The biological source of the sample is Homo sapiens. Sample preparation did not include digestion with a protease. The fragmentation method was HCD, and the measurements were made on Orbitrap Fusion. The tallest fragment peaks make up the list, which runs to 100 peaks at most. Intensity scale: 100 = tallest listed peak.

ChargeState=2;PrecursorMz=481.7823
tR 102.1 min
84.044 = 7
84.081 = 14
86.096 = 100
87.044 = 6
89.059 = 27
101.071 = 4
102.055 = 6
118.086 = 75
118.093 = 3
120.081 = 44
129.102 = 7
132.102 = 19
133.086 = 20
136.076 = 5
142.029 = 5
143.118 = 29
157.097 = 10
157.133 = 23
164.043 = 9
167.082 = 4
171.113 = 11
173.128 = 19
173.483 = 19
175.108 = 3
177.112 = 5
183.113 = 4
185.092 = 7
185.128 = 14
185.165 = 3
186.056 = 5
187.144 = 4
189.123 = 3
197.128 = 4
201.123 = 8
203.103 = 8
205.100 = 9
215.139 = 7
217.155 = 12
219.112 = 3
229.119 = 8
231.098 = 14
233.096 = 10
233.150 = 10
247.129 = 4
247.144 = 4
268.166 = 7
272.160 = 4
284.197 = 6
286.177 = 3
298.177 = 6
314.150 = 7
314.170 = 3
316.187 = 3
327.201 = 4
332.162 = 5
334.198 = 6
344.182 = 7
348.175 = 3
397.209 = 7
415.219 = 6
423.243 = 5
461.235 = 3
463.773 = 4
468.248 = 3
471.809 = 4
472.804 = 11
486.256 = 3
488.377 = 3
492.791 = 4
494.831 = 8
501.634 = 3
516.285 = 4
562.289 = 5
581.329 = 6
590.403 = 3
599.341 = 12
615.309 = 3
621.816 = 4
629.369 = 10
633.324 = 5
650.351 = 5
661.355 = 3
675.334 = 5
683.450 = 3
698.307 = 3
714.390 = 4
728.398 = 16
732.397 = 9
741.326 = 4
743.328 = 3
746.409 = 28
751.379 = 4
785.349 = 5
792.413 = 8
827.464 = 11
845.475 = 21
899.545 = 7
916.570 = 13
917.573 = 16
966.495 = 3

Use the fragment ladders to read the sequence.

Precursor m/z 481.7823 at 2+ works out to 961.550 Da neutral mass.

The b series goes from the N-terminus, and its starting value is a proton (1.007):
b2 215.139: +214.132 = perhaps L/I + T (order unknown)
b3 344.182: +129.043 = E
b4 415.219: +71.037 = A
b5 562.289: +147.070 = F
b6 633.324: +71.035 = A
b7 732.397: +99.073 = V
b8 845.475: +113.078 = L/I
Mass difference, last b ion to MH+ minus H2O: 99.07 = V

Sequence with mass gaps: <214.132>EAFAVLV. I and L are not distinguished.

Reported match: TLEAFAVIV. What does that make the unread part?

214.132 Da is TL, whose residues add up to 214.132.
The peptide's calculated mass is 961.548 Da.

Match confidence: near certain, 98%
Marked peaks: 118.086 = y1 +V, 215.139 = b2 +TL, 344.182 = b3 +E, 415.219 = b4 +A, 562.289 = b5 +F, 633.324 = b6 +A, 732.397 = b7 +V, 845.475 = b8 +I, 197.128 = b2-H2O, 397.209 = b4-H2O, 615.309 = b6-H2O, 714.390 = b7-H2O, 827.464 = b8-H2O, 187.144 = a2, 316.187 = a3, 284.197 = internal AVI, 314.170 = internal LEA, 84.044 = imm E-H2O, 86.096 = imm L/I, 102.055 = imm E, 120.081 = imm F